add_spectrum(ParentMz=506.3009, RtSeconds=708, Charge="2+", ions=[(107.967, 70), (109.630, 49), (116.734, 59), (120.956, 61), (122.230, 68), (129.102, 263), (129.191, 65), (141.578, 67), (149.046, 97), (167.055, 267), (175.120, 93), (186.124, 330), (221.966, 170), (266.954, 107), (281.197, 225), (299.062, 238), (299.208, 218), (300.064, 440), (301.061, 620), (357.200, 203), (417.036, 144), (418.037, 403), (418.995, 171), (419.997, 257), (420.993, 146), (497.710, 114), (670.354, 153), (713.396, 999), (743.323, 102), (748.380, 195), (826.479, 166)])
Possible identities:
* GKLPESPKR | probable, 90%
Mods: none; Molecular formula: C44H78N14O13; Theoretical neutral mass: 1010.5873 Da; Explained intensity: 34%; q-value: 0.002; Protein match: Nucleolar transcription factor 1 (UBTF, P17480); Species: Homo sapiens; Observed mass: 1010.587 Da; Order not shown by the fragments: G1-K2, P4-K8
Fragment assignments:
  175.12 y1+
  186.12 b2+
  281.20 b3-H2O+
  299.21 b3+
  357.20 y6++
  713.40 y6+
  826.48 y7+

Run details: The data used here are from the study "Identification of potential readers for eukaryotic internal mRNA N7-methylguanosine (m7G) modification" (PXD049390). The sample derives from Homo sapiens. The sample: strain: HepG2; material: cell lysate; extract: biotinylated RNA probe streptavidin pull-down; fraction: gel band 03. The sample was digested using trypsin. The mass spectrometer used for acquisition was Orbitrap Fusion Lumos.